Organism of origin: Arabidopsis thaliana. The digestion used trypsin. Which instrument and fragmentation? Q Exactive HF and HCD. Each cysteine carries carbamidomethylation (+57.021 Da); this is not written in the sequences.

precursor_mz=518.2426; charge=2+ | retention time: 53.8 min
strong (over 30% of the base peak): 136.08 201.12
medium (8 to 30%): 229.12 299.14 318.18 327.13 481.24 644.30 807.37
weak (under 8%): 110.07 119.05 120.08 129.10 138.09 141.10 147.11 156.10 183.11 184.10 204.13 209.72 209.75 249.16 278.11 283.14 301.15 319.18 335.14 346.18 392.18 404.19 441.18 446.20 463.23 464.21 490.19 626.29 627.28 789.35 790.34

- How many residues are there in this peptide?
  8 amino acid residues.

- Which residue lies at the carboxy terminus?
  It is lysine (K).

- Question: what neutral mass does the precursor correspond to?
  1034.471 Da, from (m/z − 1.00728) × 2.

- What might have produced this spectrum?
  DLYYYNGK (almost certain)

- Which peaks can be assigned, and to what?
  [(147.11, "y1"), (204.13, "y2"), (318.18, "y3"), (481.24, "y4"), (644.30, "y5"), (807.37, "y6"), (404.19, "y6^2+"), (229.12, "b2"), (392.18, "b3"), (129.10, "y1-H2O"), (301.15, "y3-NH3"), (463.23, "y4-H2O"), (464.21, "y4-NH3"), (627.28, "y5-NH3"), (790.34, "y6-NH3"), (201.12, "a2"), (278.11, "int. YN"), (299.14, "int. YY-CO"), (327.13, "int. YY"), (335.14, "int. YNG"), (441.18, "int. YYN"), (490.19, "int. YYY"), (136.08, "imm Y")]

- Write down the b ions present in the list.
  b2 and b3.

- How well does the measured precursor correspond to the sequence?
  Theory gives m/z 518.2427; the error is then -0.3 ppm.

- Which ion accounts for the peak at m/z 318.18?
  m/z 318.18: y3, the last 3 residues (NGK), charge 1+.